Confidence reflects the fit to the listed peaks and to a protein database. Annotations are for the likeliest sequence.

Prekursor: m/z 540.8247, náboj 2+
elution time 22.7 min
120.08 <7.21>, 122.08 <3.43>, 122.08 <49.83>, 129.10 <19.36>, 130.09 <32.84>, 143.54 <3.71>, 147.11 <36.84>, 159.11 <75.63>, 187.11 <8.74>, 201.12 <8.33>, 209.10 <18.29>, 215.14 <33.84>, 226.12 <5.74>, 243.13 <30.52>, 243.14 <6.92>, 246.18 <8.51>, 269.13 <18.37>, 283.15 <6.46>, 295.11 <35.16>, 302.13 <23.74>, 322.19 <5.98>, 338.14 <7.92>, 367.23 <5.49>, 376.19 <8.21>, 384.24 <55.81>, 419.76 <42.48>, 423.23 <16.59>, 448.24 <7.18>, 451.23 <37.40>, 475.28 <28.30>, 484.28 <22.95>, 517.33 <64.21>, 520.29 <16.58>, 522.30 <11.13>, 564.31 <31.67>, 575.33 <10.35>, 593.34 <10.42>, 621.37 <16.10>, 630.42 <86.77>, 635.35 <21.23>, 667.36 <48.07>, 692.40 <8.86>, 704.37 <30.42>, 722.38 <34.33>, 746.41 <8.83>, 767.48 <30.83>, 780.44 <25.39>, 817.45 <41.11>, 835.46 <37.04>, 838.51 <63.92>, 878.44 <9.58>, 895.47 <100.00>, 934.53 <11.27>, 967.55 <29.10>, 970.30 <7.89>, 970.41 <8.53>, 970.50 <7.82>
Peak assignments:
* 147.11 = y1
* 246.18 = y2
* 517.33 = y5
* 630.42 = y6
* 767.48 = y7
* 384.24 = y7^2+
* 838.51 = y8
* 419.76 = y8^2+
* 967.55 = y9
* 484.28 = y9^2+
* 243.13 = b2
* 451.23 = b4
* 564.31 = b5
* 635.35 = b6
* 722.38 = b7
* 835.46 = b8
* 934.53 = b9
* 129.10 = y1-18
* 130.09 = y1-17
* 475.28 = y9-18^2+
* 704.37 = b7-18
* 817.45 = b8-18
* 215.14 = a2
* 423.23 = a4
* 201.12 = internal SL
* 209.10 = internal AH
* 322.19 = internal AHI
* 338.14 = internal EAH
Best match: IEAHIASLVK
Match probability: 0.99
Mods: none | Molecular formula: C49H85N13O14 | Calculated mass: 1079.6339 Da | Bond coverage: 9 of 9 | Protein match: threonine--tRNA ligase (SS50377_10888, V6LW53) | Residues: 140-149 | Observed mass: 1079.635 Da | Order not shown by the fragments: none

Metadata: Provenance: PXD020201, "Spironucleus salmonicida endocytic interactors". The sample was sourced from Spironucleus salmonicida. Sample conditions: extract: native anti-HA co-immunoprecipitation eluate. Proteins were digested with trypsin. Source instrument: Orbitrap Fusion Lumos.